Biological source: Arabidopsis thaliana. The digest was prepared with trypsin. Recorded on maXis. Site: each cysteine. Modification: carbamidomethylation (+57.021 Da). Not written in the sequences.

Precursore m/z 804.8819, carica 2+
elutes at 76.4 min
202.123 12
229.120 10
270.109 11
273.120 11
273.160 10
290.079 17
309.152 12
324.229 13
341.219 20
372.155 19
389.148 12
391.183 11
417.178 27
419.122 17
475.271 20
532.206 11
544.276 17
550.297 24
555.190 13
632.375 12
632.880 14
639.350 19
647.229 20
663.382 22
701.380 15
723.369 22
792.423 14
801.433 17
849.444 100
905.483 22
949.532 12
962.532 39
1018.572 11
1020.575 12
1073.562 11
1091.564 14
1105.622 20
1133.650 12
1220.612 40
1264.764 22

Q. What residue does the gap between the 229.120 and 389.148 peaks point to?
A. The residue mass of cysteine (C) with carbamidomethylation is 160.031, which matches the gap of 160.028.

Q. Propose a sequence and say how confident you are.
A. DLCEEIGEIFEVR
Certainty: 99%

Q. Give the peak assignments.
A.
mz,ion
550.297,y4
663.382,y5
792.423,y6
849.444,y7
962.532,y8
1091.564,y9
1220.612,y10
229.120,b2
389.148,b3
647.229,b5
1073.562,y9-H2O
290.079,internal CE
419.122,internal CEE
532.206,internal LCEE

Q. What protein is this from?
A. Heterogeneous nuclear ribonucleoprotein Q (LIF2, Q9ASP6), residues 134 to 146; the same sequence is also encoded elsewhere (other genes: 3).

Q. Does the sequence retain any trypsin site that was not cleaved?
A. None present.

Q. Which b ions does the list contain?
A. b2, b3 and b5.

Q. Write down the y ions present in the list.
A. y4, y5, y6, y7, y8, y9 and y10.